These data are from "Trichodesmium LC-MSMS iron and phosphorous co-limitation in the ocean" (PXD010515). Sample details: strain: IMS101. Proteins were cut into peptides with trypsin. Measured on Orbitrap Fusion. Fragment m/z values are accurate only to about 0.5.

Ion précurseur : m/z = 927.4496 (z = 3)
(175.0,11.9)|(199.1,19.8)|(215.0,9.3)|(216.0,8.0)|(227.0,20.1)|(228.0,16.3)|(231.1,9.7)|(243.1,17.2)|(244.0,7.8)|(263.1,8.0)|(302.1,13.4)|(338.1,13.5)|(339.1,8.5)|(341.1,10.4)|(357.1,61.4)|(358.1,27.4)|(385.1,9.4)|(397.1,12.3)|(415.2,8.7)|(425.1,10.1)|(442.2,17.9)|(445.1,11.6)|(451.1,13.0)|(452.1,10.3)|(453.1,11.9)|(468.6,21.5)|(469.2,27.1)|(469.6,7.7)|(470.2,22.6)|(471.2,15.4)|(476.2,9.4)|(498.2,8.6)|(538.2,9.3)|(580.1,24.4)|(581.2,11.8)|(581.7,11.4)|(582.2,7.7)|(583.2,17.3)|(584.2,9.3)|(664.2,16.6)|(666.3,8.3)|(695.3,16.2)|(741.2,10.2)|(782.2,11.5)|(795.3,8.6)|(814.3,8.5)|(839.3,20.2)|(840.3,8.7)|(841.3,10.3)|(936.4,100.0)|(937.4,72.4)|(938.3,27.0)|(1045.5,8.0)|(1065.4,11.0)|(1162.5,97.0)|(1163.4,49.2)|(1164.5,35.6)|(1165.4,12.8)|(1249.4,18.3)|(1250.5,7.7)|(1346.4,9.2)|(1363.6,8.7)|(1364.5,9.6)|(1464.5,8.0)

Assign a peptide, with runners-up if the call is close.
IENLITEAVDFATNSPEPGSDELYR
Estimated probability: 99%

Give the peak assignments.
175.0 y1 +R | 338.1 y2 +Y | 451.1 y3 +L | 580.1 y4 +E | 695.3 y5 +D | 782.2 y6 +S | 839.3 y7 +G | 936.4 y8 +P | 468.6 y8 2+ | 1065.4 y9 +E | 1162.5 y10 +P | 581.7 y10 2+ | 1249.4 y11 +S | 1363.6 y12 +N | 1464.5 y13 +T | 243.1 b2 +IE | 357.1 b3 +N | 583.2 b5 +LI | 453.1 b4-NH3 | 666.3 b6-H2O | 795.3 b7-H2O | 215.0 a2 | 442.2 a4 | 581.2 y4 13C | 840.3 y7 13C | 937.4 y8 13C | 1163.4 y10 13C | 1250.5 y11 13C